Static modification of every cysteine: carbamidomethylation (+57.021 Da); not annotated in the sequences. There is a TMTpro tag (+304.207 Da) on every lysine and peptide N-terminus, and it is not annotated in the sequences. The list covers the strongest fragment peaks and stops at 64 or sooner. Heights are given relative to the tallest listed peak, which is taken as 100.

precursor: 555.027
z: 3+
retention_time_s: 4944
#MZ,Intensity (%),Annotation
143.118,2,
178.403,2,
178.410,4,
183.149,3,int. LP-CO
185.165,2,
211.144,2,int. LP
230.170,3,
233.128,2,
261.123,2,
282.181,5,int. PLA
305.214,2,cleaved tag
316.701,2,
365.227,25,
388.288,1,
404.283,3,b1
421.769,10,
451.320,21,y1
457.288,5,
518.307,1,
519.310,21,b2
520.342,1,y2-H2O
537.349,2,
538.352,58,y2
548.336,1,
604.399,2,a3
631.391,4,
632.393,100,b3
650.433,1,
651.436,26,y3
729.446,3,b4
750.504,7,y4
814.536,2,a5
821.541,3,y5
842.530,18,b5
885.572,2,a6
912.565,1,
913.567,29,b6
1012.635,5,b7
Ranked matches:
1) VDLPLAVLSK [near certain, 99%]
Mods: only the fixed ones
Elemental formula: C65[13C]14H137N13[15N]4O20
Cleavages seen: 9 of 9
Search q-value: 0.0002
From protein: dCTP pyrophosphatase 1 (DCTPP1, Q9H773)
Organism: Homo sapiens
Neutral mass: 1662.059 Da

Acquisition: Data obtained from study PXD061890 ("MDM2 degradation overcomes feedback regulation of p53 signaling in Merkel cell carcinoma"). The analysed material came from Homo sapiens. Enzyme: trypsin. MS2 spectra: HCD, acquired on Orbitrap Fusion Lumos.